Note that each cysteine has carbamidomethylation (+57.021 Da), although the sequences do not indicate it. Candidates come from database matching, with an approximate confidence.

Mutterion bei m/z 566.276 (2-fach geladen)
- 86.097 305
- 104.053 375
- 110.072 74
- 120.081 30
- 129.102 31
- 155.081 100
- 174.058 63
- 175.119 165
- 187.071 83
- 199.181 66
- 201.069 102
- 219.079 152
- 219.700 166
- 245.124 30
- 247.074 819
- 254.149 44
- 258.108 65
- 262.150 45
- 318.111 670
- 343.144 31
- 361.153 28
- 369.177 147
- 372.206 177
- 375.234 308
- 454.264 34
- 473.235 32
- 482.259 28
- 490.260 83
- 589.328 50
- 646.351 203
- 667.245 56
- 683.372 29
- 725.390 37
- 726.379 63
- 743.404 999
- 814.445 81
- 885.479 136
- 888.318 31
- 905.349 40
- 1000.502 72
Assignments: y1 +R = 175.119, y2 +S = 262.150, y3 +L = 375.234, y4 +D = 490.260, y5 +V = 589.328, y6 +G = 646.351, y7 +P = 743.404, y7²⁺ = 372.206, y8 +A = 814.445, y9 +A = 885.479, y10 +D = 1000.502, b2 +MD = 247.074, b3 +A = 318.111, y2-NH3 = 245.124, y4-NH3 = 473.235, y7-H2O = 725.390, y7-NH3 = 726.379, a2 = 219.079, internal-PG = 155.081, internal-DA = 187.071, internal-PGV = 254.149, internal-DAA = 258.108, internal-PGVD = 369.177, internal-PGVDL = 482.259, imm(L/I) = 86.097, imm(M) = 104.053
Leading candidate: MDAAPGVDLSR (99%)
Mods: none
Formula: C46H78N14O17S
Calculated monoisotopic mass: 1130.5390 Da
Bonds covered: 10 of 10
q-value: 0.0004
Termini: one end was not made by the enzyme
Stretches of unproven order: none

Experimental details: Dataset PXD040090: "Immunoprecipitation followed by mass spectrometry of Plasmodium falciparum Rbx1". Organism: Plasmodium falciparum 3D7. Conditions of this sample: treatment: Myc-Trap immunoprecipitation; extract: anti-Myc immunoprecipitate eluate. For digestion, trypsin was used. MS2 spectra: HCD, acquired on Q Exactive HF.